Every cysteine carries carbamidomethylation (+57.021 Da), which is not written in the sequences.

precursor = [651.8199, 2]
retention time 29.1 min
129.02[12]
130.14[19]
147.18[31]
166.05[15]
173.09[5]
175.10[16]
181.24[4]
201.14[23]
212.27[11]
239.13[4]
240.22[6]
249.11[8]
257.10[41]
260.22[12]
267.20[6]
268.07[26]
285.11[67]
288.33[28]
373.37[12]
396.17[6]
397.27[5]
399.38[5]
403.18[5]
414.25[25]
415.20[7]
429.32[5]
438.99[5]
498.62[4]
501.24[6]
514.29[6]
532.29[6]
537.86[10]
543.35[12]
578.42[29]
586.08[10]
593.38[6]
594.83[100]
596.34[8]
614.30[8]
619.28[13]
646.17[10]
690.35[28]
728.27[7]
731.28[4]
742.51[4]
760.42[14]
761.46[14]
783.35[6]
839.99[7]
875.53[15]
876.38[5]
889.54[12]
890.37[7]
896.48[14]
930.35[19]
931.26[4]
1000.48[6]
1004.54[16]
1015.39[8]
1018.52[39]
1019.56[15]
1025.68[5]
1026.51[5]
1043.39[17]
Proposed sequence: FHEEANSDLIK
Certainty: 99%
Alternatives: none close
Calculated monoisotopic mass: 1301.6252 Da | Precursor error: +0.1 ppm | Share of listed intensity explained: 51% | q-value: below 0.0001 | Protein's organism: Mycolicibacterium smegmatis | Observed mass: 1301.625 Da | Stretches of unproven order: S7-D8
Assignments: b(2) 285.11 | a(2) 257.10 | y(9) 1018.52 | y(1) 147.18 | y(10)++ 578.42 | y(5)++ 288.33 | b(3) 414.25 | b(8) 930.35 | y(1)-NH3 130.14 | b(9) 1043.39 | y(9) isotope 1019.56 | y(7) 760.42 | b(4) 543.35 | y(3) 373.37 | y(8) 889.54 | y(1)-H2O 129.02 | y(2) 260.22 | b(5) 614.30 | b(5)-H2O 596.34 | y(8) isotope 890.37 | b(3) isotope 415.20 | b(6) 728.27 | b(2)-H2O 267.20 | y(9)-H2O 1000.48 | b(3)-H2O 396.17 | b(8) isotope 931.26 | y(7)-H2O 742.51

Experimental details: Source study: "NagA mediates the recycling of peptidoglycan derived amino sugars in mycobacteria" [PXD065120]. The sample comes from Mycolicibacterium smegmatis. Whole-cell proteomics of Mycobacterium smegmatis wild type and a nagA deletion mutant grown in 7H9 medium to mid-exponential phase. The study asks how loss of the GlcNAc-6-P deacetylase NagA changes cell wall related protein abundance. Conditions of this sample: material: whole cells; medium: Middlebrook 7H9; time: mid-exponential phase (OD600 0.8); genotype: wild type. The protease used was trypsin. The instrument in this experiment was Orbitrap Fusion. Fragment masses are of low resolution, good to about 0.5 m/z.